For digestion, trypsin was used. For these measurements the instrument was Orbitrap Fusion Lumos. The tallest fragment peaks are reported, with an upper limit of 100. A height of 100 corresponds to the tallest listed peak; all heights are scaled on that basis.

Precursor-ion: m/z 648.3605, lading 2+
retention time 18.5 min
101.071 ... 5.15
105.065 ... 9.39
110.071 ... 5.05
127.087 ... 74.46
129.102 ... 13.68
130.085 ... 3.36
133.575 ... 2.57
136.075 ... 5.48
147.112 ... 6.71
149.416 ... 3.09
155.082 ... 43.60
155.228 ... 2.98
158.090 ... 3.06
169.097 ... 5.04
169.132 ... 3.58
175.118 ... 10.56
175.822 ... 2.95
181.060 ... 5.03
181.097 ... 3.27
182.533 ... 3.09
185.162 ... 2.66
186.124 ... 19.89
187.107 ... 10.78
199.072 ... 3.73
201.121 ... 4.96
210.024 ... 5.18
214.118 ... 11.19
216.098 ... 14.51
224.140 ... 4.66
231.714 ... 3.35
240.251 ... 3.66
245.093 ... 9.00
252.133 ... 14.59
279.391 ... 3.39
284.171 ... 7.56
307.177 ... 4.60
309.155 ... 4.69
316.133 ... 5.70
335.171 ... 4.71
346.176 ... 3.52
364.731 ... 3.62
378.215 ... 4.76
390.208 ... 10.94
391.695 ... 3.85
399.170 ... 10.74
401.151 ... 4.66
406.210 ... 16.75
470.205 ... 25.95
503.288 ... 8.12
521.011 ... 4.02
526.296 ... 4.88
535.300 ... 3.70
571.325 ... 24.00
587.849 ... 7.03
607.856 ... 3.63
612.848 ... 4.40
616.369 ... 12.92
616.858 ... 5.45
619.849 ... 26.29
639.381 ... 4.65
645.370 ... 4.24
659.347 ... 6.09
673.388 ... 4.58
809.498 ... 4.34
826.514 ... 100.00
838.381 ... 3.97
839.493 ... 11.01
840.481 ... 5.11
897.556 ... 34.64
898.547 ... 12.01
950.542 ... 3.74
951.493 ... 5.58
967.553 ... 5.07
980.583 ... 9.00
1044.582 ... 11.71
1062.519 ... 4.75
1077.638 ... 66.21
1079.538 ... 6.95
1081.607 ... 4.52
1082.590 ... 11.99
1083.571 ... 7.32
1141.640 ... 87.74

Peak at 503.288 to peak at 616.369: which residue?
Between the peaks lies a gap of 113.081, matching leucine or isoleucine (L/I), for which the residue mass is 113.084.

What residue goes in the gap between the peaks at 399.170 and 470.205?
gap=71.035; residue=alanine (A); residue mass=71.037

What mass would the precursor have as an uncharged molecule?
Subtract 1.00728 from the m/z and multiply the result by 2: 1294.706 Da.

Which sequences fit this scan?
GPPM(+15.99)APIIISQR
Match confidence: secure

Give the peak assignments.
101.071 Q immonium; 127.087 a2; 155.082 b2; 158.090 y1-NH3; 169.097 internal-AP; 175.118 y1; 201.121 internal-IS; 216.098 internal-SQ; 224.140 a3; 245.093 internal-PM(+15.99); 252.133 b3; 316.133 internal-PM(+15.99)A; 335.171 b4-CH4SO; 390.208 y3; 399.170 b4; 406.210 b5-CH4SO; 470.205 b5; 503.288 y4; 571.325 y10++; 587.849 y11-CH4SO++; 616.369 y5; 619.849 y11++; 809.498 y7-NH3; 826.514 y7; 897.556 y8; 980.583 y9-CH4SO; 1044.582 y9; 1077.638 y10-CH4SO; 1141.640 y10

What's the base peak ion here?
The signal at m/z 826.514 is annotated y7: the last 7 residues (PIIISQR), charge 1+.